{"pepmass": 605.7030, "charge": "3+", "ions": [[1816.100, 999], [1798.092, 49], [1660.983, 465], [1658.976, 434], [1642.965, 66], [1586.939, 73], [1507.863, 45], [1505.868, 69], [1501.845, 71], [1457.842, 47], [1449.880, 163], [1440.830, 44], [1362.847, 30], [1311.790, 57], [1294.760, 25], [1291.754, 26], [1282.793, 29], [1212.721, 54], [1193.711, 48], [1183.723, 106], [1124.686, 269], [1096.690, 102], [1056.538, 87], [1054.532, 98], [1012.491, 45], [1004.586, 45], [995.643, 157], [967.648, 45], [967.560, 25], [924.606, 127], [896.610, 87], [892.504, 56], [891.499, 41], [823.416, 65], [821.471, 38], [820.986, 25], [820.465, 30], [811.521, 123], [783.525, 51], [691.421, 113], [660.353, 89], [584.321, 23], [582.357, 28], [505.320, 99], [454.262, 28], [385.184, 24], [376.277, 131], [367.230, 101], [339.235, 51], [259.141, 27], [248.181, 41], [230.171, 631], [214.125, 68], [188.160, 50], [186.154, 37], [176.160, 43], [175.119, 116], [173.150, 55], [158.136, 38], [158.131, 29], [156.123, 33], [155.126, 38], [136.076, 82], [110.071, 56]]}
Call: (tmt)-HSK(tmt)LAESVEK(tmt), 99%
Modifications: a TMT 6/10/11-plex tag on the N-terminus, a TMT 6/10/11-plex tag on K3 and a TMT 6/10/11-plex tag on K10
Intensity explained: 36%
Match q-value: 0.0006
Protein: FACT complex subunit SPT16 (SUPT16H, Q9Y5B9)
Residues: 214-223
Order not fixed by the main ion series: S7-V8
Ion assignments: 110.071 = H immonium | 230.171 = cleaved tag | 339.235 = a1 | 367.230 = b1 | 376.277 = y1 | 454.262 = b2 | 505.320 = y2 | 691.421 = y4 | 783.525 = a3 | 811.521 = b3 | 820.465 = y5 | 891.499 = y6 | 896.610 = a4 | 924.606 = b4 | 967.648 = a5 | 995.643 = b5 | 1004.586 = y7 | 1096.690 = a6 | 1124.686 = b6 | 1193.711 = b7-H2O

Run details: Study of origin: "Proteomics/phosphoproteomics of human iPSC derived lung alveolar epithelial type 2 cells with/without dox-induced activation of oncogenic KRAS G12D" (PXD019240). Sample source (organism): Homo sapiens. Recorded for this sample: strain: iPSC line with NKX2-1 GFP and SFTPC tdTomato reporters; material: iPSC-derived alveolar epithelial type 2 cells; genotype: doxycycline-inducible KRAS G12D in AAVS1; extract: whole proteome; tmt mix: doxycycline vs vehicle. Enzyme used for proteolysis: trypsin. Spectrometer: Q Exactive HF-X. Processing: isotope clusters collapsed and converted to charge 1; other peaks left as measured.